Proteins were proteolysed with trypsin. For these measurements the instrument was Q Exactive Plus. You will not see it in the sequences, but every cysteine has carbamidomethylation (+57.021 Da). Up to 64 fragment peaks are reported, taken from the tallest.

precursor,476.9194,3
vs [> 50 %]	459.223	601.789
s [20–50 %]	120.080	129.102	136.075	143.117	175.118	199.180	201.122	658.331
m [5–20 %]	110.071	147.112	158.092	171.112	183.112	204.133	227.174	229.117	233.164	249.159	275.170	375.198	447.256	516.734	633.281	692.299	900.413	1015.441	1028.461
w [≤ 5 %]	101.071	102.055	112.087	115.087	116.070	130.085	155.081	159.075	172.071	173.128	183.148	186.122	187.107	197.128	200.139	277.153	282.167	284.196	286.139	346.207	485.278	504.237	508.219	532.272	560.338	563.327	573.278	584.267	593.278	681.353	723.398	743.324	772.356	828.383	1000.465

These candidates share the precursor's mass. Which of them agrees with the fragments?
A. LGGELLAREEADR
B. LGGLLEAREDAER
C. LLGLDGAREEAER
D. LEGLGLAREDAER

Option C. Matched b and y ions stand at 3 for A, 4 for B, 11 for C and 3 for D.

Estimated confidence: 99%
Explained peaks:
immonium E	102.055
immonium R-NH3	112.087
int. LG-CO	143.117
y1-NH3+	158.092
int. LG	171.112
y1+	175.118
a2+	199.180
int. LD-CO	201.122
b2+	227.174
int. LD	229.117
b3+	284.196
int. GLD	286.139
y3+	375.198
y8++	459.223
y4+	504.237
y9-NH3++	508.219
y9++	516.734
y10++	573.278
y11-NH3++	593.278
y11++	601.789
y5+	633.281
y12++	658.331
y6-NH3+	772.356
y8-NH3+	900.413
y9-NH3+	1015.441